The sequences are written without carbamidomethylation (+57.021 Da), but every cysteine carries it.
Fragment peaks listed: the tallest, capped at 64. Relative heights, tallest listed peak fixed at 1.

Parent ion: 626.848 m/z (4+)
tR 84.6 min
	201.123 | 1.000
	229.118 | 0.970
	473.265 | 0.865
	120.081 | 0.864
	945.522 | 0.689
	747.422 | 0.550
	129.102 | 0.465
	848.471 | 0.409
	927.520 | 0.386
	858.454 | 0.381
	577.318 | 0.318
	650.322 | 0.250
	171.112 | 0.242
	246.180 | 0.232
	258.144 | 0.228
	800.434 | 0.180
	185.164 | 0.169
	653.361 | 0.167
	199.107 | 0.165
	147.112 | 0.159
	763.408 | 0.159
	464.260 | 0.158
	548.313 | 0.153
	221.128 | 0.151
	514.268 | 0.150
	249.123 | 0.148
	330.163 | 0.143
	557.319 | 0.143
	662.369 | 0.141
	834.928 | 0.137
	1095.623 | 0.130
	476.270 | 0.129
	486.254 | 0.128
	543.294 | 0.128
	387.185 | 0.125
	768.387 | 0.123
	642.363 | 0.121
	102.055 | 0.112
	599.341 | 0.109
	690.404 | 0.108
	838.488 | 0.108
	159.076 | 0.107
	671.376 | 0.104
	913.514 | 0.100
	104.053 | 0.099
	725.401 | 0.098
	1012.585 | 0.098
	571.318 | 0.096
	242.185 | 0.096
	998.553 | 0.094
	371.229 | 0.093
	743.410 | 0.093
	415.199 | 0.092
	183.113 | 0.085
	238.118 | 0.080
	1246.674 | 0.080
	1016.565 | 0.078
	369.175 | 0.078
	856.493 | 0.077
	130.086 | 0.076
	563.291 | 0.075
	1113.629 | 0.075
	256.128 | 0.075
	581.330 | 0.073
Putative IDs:
#1 VETGVIKPGM[+15.9949]LVTFAPTGLTTEVK (confidence 99%)
Modifications: oxidation on M10
Share of listed intensity explained: 77%
Bonds covered: 16 of 23
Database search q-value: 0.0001
Neutral mass: 2503.363 Da
Order taken from the database: V1-E2, K7-L11, V12-T13, T21-E22
Marked peaks: a(2)+ (201.123) | b(2)+ (229.118) | y(9)++ (473.265) | F immonium (120.081) | y(9)+ (945.522) | y(7)+ (747.422) | y(1)-H2O+ (129.102) | y(8)+ (848.471) | y(9)-H2O+ (927.520) | y(5)+ (577.318) | internal GL (171.112) | y(2)+ (246.180) | internal TGV (258.144) | internal PT (199.107) | y(1)+ (147.112) | y(9)-H2O++ (464.260) | internal TF-CO (221.128) | internal PGM[+15.9949]LV (514.268) | internal TF (249.123) | b(3)+ (330.163) | b(13)-H2O++ (662.369) | y(4)+ (476.270) | b(5)+ (486.254) | b(4)+ (387.185) | E immonium (102.055) | b(6)+ (599.341) | y(6)+ (690.404) | internal TG (159.076) | b(13)++ (671.376) | M immonium (104.053) | b(11)++ (571.318) | internal IK (242.185) | y(10)-H2O+ (998.553) | internal TGVI (371.229) | internal PGM[+15.9949]L (415.199) | internal PTG-H2O (238.118) | y(12)-H2O+ (1246.674) | y(10)+ (1016.565) | b(4)-H2O+ (369.175) | y(1)-NH3+ (130.086) | internal PTG (256.128) | b(6)-H2O+ (581.330)

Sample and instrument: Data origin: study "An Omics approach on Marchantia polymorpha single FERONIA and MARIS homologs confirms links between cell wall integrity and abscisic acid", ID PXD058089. This one is from Marchantia polymorpha. Recorded for this sample: run type: fraction series; material: thallus with rhizoids; pooled conditions: Tak-1, Tak-2, Mpfer-1, Mpmri-1; extract: strong cation exchange fractionation; fraction: SCX fraction 7. The proteins had been digested by trypsin. Run on Q Exactive Plus, fragmented with HCD.